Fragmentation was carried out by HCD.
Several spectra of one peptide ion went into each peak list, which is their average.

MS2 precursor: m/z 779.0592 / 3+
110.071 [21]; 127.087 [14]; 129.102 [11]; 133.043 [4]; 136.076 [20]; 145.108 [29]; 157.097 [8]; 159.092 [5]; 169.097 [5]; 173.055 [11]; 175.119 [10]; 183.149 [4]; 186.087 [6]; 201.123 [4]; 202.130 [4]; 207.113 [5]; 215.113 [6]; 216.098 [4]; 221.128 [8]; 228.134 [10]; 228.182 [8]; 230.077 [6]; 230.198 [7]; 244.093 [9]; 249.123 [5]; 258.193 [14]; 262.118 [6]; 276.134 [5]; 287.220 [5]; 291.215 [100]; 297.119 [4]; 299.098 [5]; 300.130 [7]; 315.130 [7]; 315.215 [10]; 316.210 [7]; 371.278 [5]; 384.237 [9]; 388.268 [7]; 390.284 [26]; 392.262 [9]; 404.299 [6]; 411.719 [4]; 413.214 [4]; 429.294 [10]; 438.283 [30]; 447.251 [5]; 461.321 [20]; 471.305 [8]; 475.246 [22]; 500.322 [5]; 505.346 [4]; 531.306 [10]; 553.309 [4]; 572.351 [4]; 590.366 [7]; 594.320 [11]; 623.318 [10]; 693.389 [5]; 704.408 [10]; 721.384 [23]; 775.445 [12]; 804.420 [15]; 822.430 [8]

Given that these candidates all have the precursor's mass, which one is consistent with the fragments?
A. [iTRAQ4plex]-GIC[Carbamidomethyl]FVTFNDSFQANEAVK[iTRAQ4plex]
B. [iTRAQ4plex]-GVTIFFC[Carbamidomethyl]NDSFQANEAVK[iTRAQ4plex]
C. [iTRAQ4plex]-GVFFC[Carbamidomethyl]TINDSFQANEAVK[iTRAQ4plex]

Answer: A, [iTRAQ4plex]-GIC[Carbamidomethyl]FVTFNDSFQANEAVK[iTRAQ4plex].

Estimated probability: 0.99
Assigned peaks: y1 = 291.22 | y2 = 390.28 | y3 = 461.32 | y4 = 590.37 | y5 = 704.41 | y6 = 775.45 | b1 = 202.13 | b2 = 315.22 | b3 = 475.25 | b5 = 721.38 | b6 = 822.43 | y4-H2O = 572.35 | b6-H2O = 804.42 | a2 = 287.22 | a3 = 447.25 | a5 = 693.39 | internal-ANE-H2O = 297.12 | internal-ANE = 315.13 | imm C(cam) = 133.04 | tag ion = 145.11